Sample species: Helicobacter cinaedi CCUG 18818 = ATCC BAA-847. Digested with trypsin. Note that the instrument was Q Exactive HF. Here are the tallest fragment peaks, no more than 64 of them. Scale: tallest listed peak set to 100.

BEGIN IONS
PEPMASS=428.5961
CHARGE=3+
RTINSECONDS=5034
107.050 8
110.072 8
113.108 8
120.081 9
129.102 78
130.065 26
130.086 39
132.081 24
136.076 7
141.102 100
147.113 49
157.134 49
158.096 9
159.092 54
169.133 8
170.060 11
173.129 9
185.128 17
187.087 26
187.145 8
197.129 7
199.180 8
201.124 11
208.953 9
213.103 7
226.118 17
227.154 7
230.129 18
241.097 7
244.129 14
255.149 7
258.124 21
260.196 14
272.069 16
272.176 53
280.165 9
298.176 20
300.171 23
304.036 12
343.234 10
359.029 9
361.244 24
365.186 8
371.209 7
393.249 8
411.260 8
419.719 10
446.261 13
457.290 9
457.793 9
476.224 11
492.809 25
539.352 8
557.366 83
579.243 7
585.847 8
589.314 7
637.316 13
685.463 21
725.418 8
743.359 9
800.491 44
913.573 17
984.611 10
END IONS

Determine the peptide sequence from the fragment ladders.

Since the precursor at m/z 428.5961 has charge 3+, its neutral mass is 1282.766 Da.

Here is the y series, read from the C-terminus and starting from water plus a proton (19.018):
y1 147.113: +128.095 = K
y2 260.196: +113.083 = L/I
y3 361.244: +101.048 = T
y5 557.366: +196.122 = a mass that would fit P + V
y6 685.463: +128.097 = K
y7 800.491: +115.028 = D
y8 913.573: +113.082 = L/I
y9 984.611: +71.038 = A
Remainder from the last y ion to MH+: 299.16 = a mass that would fit L/I + W

Starting from a proton (1.007), the b series reads from the N-terminus:
b2 300.171: +299.164 = a mass that would fit L/I + W
b3 371.209: +71.038 = A

Result: [gap 299.164]ALDK[gap 196.122]TLK, incomplete where a mass is shown. I and L are not distinguished.

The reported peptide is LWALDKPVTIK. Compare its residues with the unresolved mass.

299.164: LW, 299.163 by calculation
196.122: PV, 196.121 by calculation
Calculated mass 1282.765 Da; observed 1282.766 Da.

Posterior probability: 99%
Identified fragments: y1 = 147.113 | y2 = 260.196 | y3 = 361.244 | y5 = 557.366 | y6 = 685.463 | y6 2+ = 343.234 | y7 = 800.491 | y8 = 913.573 | y8 2+ = 457.290 | y9 = 984.611 | y9 2+ = 492.809 | y10 2+ = 585.847 | b2 = 300.171 | b3 = 371.209 | y1-H2O = 129.102 | y1-NH3 = 130.086 | y5-H2O = 539.352 | a2 = 272.176 | internal AL-CO = 157.134 | internal PV-CO = 169.133 | internal VT-CO = 173.129 | internal AL = 185.128 | internal PV = 197.129 | internal VT = 201.124 | internal WA-CO = 230.129 | internal DK = 244.129 | internal WA = 258.124 | internal PVT-H2O = 280.165 | internal PVT = 298.176 | internal PVTI = 411.260 | immonium W = 159.092 | y8 2+ isotope = 457.793